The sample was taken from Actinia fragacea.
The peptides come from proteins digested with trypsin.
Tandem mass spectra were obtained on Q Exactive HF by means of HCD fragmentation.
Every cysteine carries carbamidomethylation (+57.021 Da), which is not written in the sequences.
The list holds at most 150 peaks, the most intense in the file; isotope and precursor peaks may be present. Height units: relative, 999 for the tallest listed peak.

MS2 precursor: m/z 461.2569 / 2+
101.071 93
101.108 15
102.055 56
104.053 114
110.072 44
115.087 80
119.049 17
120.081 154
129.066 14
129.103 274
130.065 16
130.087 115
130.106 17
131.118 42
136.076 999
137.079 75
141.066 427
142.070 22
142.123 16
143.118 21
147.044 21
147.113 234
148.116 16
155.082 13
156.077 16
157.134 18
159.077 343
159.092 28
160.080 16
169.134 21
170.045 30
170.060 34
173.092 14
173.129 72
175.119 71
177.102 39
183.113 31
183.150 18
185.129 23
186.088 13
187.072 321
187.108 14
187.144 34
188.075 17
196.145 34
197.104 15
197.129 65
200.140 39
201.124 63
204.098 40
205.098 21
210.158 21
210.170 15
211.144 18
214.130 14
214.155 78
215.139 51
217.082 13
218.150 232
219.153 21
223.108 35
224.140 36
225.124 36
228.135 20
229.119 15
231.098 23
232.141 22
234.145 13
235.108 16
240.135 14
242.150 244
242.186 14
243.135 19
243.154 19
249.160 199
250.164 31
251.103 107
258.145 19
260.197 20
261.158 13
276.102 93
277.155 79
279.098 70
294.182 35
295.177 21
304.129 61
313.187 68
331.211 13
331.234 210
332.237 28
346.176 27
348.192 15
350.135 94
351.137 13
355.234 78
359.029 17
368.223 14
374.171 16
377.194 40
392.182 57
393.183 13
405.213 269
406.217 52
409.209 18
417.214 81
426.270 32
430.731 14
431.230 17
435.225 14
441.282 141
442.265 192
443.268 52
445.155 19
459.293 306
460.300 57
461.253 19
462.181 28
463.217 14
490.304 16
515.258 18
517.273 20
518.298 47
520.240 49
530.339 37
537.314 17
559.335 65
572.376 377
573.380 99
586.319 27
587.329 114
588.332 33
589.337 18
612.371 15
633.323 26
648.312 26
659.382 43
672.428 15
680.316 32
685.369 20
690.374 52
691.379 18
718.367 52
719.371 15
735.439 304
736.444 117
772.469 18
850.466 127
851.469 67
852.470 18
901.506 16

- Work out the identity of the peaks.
  136.076  immonium Y
572.376  y5
159.077  a2
187.072  b2
459.293  y4
735.439  y6
129.103  y1-H2O
405.213  YIQ internal
242.150  IQ internal
147.113  y1
218.150  y2
331.234  y3
249.160  YI-CO internal
442.265  y4-NH3
441.282  y4-H2O
850.466  y7
736.444  y6 iso1
130.087  y1-NH3
251.103  DY-CO internal
573.380  y5 iso1
350.135  b3
101.071  immonium Q
277.155  YI internal
214.155  IQ-CO internal
355.234  IQI internal
137.079  immonium Y iso1
279.098  DY internal
313.187  QIA internal
851.469  y7 iso1
201.124  y2-NH3
392.182  DYI internal
460.300  y4 iso1
443.268  y4-NH3 iso1
406.217  YIQ internal iso1
520.240  DYIQ internal
518.298  YIQI internal
200.140  y2-H2O
426.270  IQIA internal
250.164  YI-CO internal iso1
332.237  y3 iso1
185.129  IA internal
219.153  y2 iso1
461.253  p 2+
243.154  IQ internal iso1
852.470  y7 iso2
157.134  IA-CO internal
130.106  y1-H2O iso1
188.075  b2 iso1
160.080  a2 iso1
148.116  y1 iso1
101.108  immonium K
435.225  a4
368.223  y6 2+
463.217  b4
393.183  DYI internal iso1
351.137  b3 iso1

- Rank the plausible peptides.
  ADYIQIAK (99%)

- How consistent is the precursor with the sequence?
  m/z (calc) = 461.2556; error = +2.7 ppm.

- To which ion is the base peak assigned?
  The ion immonium Y gives the peak at m/z 136.076; it corresponds to the immonium ion of tyrosine.

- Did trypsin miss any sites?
  No site was missed.